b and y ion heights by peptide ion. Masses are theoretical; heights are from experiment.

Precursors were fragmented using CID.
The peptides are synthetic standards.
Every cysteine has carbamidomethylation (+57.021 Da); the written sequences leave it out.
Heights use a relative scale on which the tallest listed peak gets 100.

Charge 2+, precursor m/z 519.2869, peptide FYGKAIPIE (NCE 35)
productMz 890.513, intensity 36, ion b8
productMz 777.429, intensity 5, ion b7
productMz 727.435, intensity 60, ion y7
productMz 680.377, intensity 100, ion b6
productMz 670.413, intensity 1, ion y6
productMz 567.293, intensity 3, ion b5
productMz 542.318, intensity 1, ion y5
productMz 496.255, intensity 11, ion b4
productMz 471.281, intensity 5, ion y4
productMz 445.753, intensity 24, ion y8++
productMz 389.218, intensity 15, ion b7++
productMz 368.160, intensity 1, ion b3
productMz 358.197, intensity 95, ion y3
productMz 340.692, intensity 2, ion b6++
productMz 311.139, intensity 22, ion b2
productMz 284.150, intensity 4, ion b5++
productMz 261.145, intensity 4, ion y2
productMz 248.631, intensity 3, ion b4++
productMz 148.060, intensity 3, ion y1

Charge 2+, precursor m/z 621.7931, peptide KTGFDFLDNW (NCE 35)
productMz 1114.484, intensity 1, ion y9
productMz 1038.489, intensity 100, ion b9
productMz 1013.436, intensity 6, ion y8
productMz 956.415, intensity 2, ion y7
productMz 924.446, intensity 63, ion b8
productMz 809.346, intensity 92, ion y6
productMz 696.335, intensity 43, ion b6
productMz 694.320, intensity 16, ion y5
productMz 549.267, intensity 27, ion b5
productMz 547.251, intensity 24, ion y4
productMz 519.748, intensity 4, ion b9++
productMz 434.240, intensity 41, ion b4
productMz 319.140, intensity 23, ion y2
productMz 230.150, intensity 8, ion b2
productMz 205.097, intensity 19, ion y1

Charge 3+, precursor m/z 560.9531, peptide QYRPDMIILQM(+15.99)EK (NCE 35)
productMz 1021.542, intensity 2, ion y8
productMz 1017.519, intensity 12, ion b8
productMz 904.435, intensity 48, ion b7
productMz 890.502, intensity 2, ion y7
productMz 791.350, intensity 27, ion b6
productMz 777.417, intensity 62, ion y6
productMz 776.897, intensity 2, ion y12++
productMz 767.873, intensity 2, ion b12++
productMz 703.352, intensity 12, ion b11++
productMz 695.365, intensity 5, ion y11++
productMz 664.333, intensity 88, ion y5
productMz 660.310, intensity 2, ion b5
productMz 629.834, intensity 12, ion b10++
productMz 565.805, intensity 5, ion b9++
productMz 551.249, intensity 100, ion y4
productMz 545.283, intensity 10, ion b4
productMz 511.275, intensity 8, ion y8++
productMz 509.263, intensity 62, ion b8++
productMz 452.721, intensity 62, ion b7++
productMz 448.230, intensity 8, ion b3
productMz 445.754, intensity 10, ion y7++
productMz 423.191, intensity 20, ion y3
productMz 396.179, intensity 10, ion b6++
productMz 389.212, intensity 45, ion y6++
productMz 332.670, intensity 15, ion y5++
productMz 330.659, intensity 2, ion b5++
productMz 276.155, intensity 8, ion y2

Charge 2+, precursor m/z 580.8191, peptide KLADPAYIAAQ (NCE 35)
productMz 1014.562, intensity 100, ion b10
productMz 943.525, intensity 61, ion b9
productMz 919.452, intensity 2, ion y9
productMz 872.488, intensity 77, ion b8
productMz 848.415, intensity 8, ion y8
productMz 759.404, intensity 48, ion b7
productMz 733.388, intensity 31, ion y7
productMz 636.335, intensity 2, ion y6
productMz 596.340, intensity 8, ion b6
productMz 565.298, intensity 11, ion y5
productMz 525.303, intensity 2, ion b5
productMz 507.785, intensity 57, ion b10++
productMz 472.266, intensity 29, ion b9++
productMz 436.747, intensity 6, ion b8++
productMz 428.250, intensity 26, ion b4
productMz 402.235, intensity 28, ion y4
productMz 313.223, intensity 4, ion b3
productMz 289.151, intensity 25, ion y3
productMz 242.186, intensity 1, ion b2
productMz 218.114, intensity 20, ion y2

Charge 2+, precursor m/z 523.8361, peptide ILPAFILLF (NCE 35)
productMz 881.586, intensity 9, ion b8
productMz 820.497, intensity 3, ion y7
productMz 768.502, intensity 8, ion b7
productMz 723.444, intensity 1, ion y6
productMz 655.418, intensity 100, ion b6
productMz 542.334, intensity 18, ion b5
productMz 505.338, intensity 14, ion y4
productMz 392.254, intensity 55, ion y3
productMz 279.170, intensity 2, ion y2
productMz 227.175, intensity 12, ion b2
productMz 166.086, intensity 3, ion y1

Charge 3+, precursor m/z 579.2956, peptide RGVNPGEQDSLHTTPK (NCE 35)
productMz 1155.564, intensity 5, ion y10
productMz 1153.560, intensity 16, ion b11
productMz 1040.476, intensity 8, ion b10
productMz 1026.521, intensity 16, ion y9
productMz 953.444, intensity 19, ion b9
productMz 898.463, intensity 39, ion y8
productMz 838.417, intensity 11, ion b8
productMz 795.387, intensity 8, ion b15++
productMz 790.389, intensity 3, ion y15++
productMz 783.436, intensity 30, ion y7
productMz 746.861, intensity 34, ion b14++
productMz 712.344, intensity 3, ion y13++
productMz 710.358, intensity 56, ion b7
productMz 696.404, intensity 56, ion y6
productMz 655.323, intensity 25, ion y12++
productMz 645.813, intensity 48, ion b12++
productMz 583.320, intensity 12, ion y5
productMz 581.315, intensity 6, ion b6
productMz 524.294, intensity 6, ion b5
productMz 520.741, intensity 9, ion b10++
productMz 513.764, intensity 16, ion y9++
productMz 477.225, intensity 8, ion b9++
productMz 449.735, intensity 9, ion y8++
productMz 446.261, intensity 20, ion y4
productMz 427.241, intensity 100, ion b4
productMz 419.712, intensity 5, ion b8++
productMz 392.222, intensity 20, ion y7++
productMz 355.683, intensity 11, ion b7++
productMz 348.706, intensity 5, ion y6++
productMz 345.213, intensity 14, ion y3
productMz 313.198, intensity 8, ion b3
productMz 292.164, intensity 11, ion y5++
productMz 291.161, intensity 14, ion b6++
productMz 262.651, intensity 6, ion b5++
productMz 244.166, intensity 28, ion y2

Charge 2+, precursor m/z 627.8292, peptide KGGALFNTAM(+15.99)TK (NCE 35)
productMz 1126.556, intensity 100, ion y11
productMz 1108.546, intensity 24, ion b11
productMz 1069.535, intensity 20, ion y10
productMz 1012.513, intensity 6, ion y9
productMz 1007.498, intensity 24, ion b10
productMz 941.476, intensity 30, ion y8
productMz 860.462, intensity 29, ion b9
productMz 828.392, intensity 75, ion y7
productMz 789.425, intensity 11, ion b8
productMz 688.378, intensity 8, ion b7
productMz 681.324, intensity 38, ion y6
productMz 574.335, intensity 27, ion b6
productMz 567.281, intensity 15, ion y5
productMz 563.782, intensity 5, ion y11++
productMz 554.776, intensity 7, ion b11++
productMz 535.271, intensity 4, ion y10++
productMz 506.760, intensity 4, ion y9++
productMz 504.253, intensity 2, ion b10++
productMz 471.242, intensity 1, ion y8++
productMz 466.233, intensity 13, ion y4
productMz 430.735, intensity 1, ion b9++
productMz 427.266, intensity 26, ion b5
productMz 395.196, intensity 14, ion y3
productMz 314.182, intensity 10, ion b4
productMz 248.160, intensity 14, ion y2
productMz 243.145, intensity 2, ion b3
productMz 186.124, intensity 2, ion b2

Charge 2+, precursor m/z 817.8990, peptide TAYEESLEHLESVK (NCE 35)
productMz 1488.685, intensity 8, ion b13
productMz 1462.706, intensity 7, ion y12
productMz 1389.617, intensity 4, ion b12
productMz 1302.585, intensity 25, ion b11
productMz 1299.643, intensity 19, ion y11
productMz 1173.542, intensity 17, ion b10
productMz 1170.600, intensity 35, ion y10
productMz 1060.458, intensity 13, ion b9
productMz 1041.557, intensity 52, ion y9
productMz 954.525, intensity 22, ion y8
productMz 923.399, intensity 5, ion b8
productMz 841.441, intensity 37, ion y7
productMz 794.357, intensity 5, ion b7
productMz 767.375, intensity 9, ion y13++
productMz 744.846, intensity 1, ion b13++
productMz 731.857, intensity 100, ion y12++
productMz 712.399, intensity 37, ion y6
productMz 695.312, intensity 4, ion b12++
productMz 681.273, intensity 3, ion b6
productMz 651.796, intensity 4, ion b11++
productMz 650.325, intensity 11, ion y11++
productMz 594.241, intensity 4, ion b5
productMz 585.804, intensity 5, ion y10++
productMz 575.340, intensity 14, ion y5
productMz 521.282, intensity 2, ion y9++
productMz 465.198, intensity 4, ion b4
productMz 462.256, intensity 11, ion y4
productMz 336.155, intensity 4, ion b3
productMz 333.213, intensity 11, ion y3

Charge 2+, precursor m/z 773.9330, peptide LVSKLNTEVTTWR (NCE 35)
productMz 1372.747, intensity 2, ion b12
productMz 1334.706, intensity 9, ion y11
productMz 1247.674, intensity 2, ion y10
productMz 1186.668, intensity 2, ion b11
productMz 1119.579, intensity 70, ion y9
productMz 1085.620, intensity 3, ion b10
productMz 1006.495, intensity 60, ion y8
productMz 984.572, intensity 7, ion b9
productMz 892.452, intensity 19, ion y7
productMz 885.504, intensity 6, ion b8
productMz 791.405, intensity 12, ion y6
productMz 756.461, intensity 55, ion b7
productMz 717.391, intensity 9, ion y12++
productMz 686.877, intensity 1, ion b12++
productMz 667.857, intensity 100, ion y11++
productMz 662.362, intensity 19, ion y5
productMz 655.414, intensity 9, ion b6
productMz 624.341, intensity 26, ion y10++
productMz 563.294, intensity 20, ion y4
productMz 560.293, intensity 2, ion y9++
productMz 543.314, intensity 1, ion b10++
productMz 541.371, intensity 15, ion b5
productMz 462.246, intensity 7, ion y3
productMz 443.256, intensity 1, ion b8++
productMz 428.287, intensity 7, ion b4
productMz 361.198, intensity 3, ion y2
productMz 300.192, intensity 2, ion b3